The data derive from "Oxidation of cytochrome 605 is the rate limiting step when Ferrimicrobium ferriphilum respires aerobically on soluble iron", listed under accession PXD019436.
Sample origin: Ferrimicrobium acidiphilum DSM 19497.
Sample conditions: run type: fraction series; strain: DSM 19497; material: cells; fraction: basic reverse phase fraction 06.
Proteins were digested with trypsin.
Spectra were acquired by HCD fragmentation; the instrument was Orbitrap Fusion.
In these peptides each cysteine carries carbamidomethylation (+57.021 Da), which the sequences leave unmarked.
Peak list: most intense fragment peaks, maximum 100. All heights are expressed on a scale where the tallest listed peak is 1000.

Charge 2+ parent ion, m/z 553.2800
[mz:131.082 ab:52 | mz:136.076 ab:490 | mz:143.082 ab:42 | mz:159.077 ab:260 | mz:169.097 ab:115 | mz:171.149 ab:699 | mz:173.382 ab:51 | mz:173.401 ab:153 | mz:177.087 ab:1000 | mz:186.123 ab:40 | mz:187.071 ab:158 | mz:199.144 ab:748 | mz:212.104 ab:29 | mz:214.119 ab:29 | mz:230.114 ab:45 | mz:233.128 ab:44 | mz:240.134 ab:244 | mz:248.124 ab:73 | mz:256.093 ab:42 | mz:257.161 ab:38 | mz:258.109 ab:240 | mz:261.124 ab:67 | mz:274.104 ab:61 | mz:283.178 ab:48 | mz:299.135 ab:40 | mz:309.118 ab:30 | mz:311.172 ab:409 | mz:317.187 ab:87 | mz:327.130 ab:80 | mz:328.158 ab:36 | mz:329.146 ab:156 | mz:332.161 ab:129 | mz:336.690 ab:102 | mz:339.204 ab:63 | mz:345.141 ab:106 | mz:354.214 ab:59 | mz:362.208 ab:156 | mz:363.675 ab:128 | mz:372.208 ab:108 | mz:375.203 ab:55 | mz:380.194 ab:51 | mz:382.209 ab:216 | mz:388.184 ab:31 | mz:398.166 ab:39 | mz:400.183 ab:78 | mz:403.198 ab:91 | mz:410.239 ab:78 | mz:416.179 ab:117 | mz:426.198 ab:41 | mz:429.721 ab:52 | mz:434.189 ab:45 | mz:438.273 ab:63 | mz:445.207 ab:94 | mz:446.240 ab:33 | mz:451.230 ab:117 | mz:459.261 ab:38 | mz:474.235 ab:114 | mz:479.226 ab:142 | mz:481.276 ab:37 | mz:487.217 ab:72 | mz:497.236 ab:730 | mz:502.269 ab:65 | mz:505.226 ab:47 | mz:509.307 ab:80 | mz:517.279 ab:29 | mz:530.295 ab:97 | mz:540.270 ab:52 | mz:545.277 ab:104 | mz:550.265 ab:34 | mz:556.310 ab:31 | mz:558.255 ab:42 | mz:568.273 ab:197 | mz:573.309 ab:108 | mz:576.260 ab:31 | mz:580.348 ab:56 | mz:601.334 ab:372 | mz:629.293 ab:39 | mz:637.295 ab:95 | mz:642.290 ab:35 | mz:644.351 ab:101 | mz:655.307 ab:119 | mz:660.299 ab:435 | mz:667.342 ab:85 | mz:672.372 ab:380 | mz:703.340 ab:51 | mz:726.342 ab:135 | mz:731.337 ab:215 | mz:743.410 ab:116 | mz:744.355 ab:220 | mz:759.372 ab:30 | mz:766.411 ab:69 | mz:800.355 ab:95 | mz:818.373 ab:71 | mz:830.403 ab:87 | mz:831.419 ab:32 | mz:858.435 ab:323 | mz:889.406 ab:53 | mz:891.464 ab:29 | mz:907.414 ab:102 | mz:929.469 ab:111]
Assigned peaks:
177.087 y2
248.124 y3
434.189 y5
505.226 y6
576.260 y7
744.355 y9
907.414 y10
199.144 b2
362.208 b3
459.261 b4
530.295 b5
601.334 b6
672.372 b7
743.410 b8
858.435 b9
929.469 b10
159.077 y2-H2O
230.114 y3-H2O
345.141 y4-H2O
416.179 y5-H2O
487.217 y6-H2O
558.255 y7-H2O
629.293 y8-H2O
726.342 y9-H2O
889.406 y10-H2O
171.149 a2
143.082 internal AA
169.097 internal PA
187.071 internal AD
214.119 internal AAA
233.128 internal YP-CO
240.134 internal PAA
256.093 internal DAS-H2O
258.109 internal AAD
261.124 internal YP
274.104 internal DAS
311.172 internal PAAA
329.146 internal AAAD
332.161 internal YPA
382.209 internal PAAAA
403.198 internal YPAA
497.236 internal PAAAAD
136.076 immonium Y
Peptide matches:
- VVYPAAAADASA, confident
Modified residues: none
Chemical formula: C49H76N12O17
Mass error: +0.3 ppm
Matched intensity: 66%
Cleavages seen: 9 of 11
From protein: Leucine-specific-binding protein (livK, A0A0D8FQH3)
Location: 405-416
Taxon: Ferrimicrobium acidiphilum
Neutral mass: 1104.545 Da
Peptide ends: one end was not made by the enzyme